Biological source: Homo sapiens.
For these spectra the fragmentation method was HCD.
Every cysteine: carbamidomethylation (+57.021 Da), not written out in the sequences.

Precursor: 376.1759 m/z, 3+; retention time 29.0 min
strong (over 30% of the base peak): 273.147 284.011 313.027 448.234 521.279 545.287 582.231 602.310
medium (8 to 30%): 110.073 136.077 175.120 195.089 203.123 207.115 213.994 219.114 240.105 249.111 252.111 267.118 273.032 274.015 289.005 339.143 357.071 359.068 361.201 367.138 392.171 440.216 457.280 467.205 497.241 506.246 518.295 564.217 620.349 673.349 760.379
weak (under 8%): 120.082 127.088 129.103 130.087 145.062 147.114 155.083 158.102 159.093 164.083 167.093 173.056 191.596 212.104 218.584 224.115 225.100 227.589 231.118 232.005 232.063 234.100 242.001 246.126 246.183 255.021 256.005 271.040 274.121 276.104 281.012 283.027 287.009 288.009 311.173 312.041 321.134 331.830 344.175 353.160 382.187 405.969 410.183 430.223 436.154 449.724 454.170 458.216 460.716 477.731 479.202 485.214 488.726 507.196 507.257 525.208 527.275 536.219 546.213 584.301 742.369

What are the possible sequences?
1. N[Deamidated]GGHSAGPSWR (confident)

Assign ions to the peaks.
175.120 y(1)
361.201 y(2)
448.234 y(3)
545.287 y(4)
273.147 y(4)(2+)
602.310 y(5)
673.349 y(6)
760.379 y(7)
477.731 y(9)(2+)
506.246 y(10)(2+)
173.056 b(2)
367.138 b(4)
454.170 b(5)
227.589 b(5)(2+)
525.208 b(6)
582.231 b(7)
344.175 y(2)-NH3
430.223 y(3)-H2O
527.275 y(4)-H2O
584.301 y(5)-H2O
742.369 y(7)-H2O
440.216 y(8)-H2O(2+)
497.241 y(10)-H2O(2+)
218.584 b(5)-H2O(2+)
507.196 b(6)-H2O
564.217 b(7)-H2O
145.062 a(2)
339.143 a(4)
127.088 internal GP-CO
155.083 internal GP
167.093 internal GH-CO
195.089 internal GH
225.100 internal HS
246.126 internal SW-CO
252.111 internal GGH
274.121 internal SW
353.160 internal GHSA
110.073 H immonium
159.093 W immonium

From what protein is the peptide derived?
DNA oxidative demethylase ALKBH2 (ALKBH2, Q6NS38), residues 48 to 58.

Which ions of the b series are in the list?
b2, b4, b5, b6 and b7.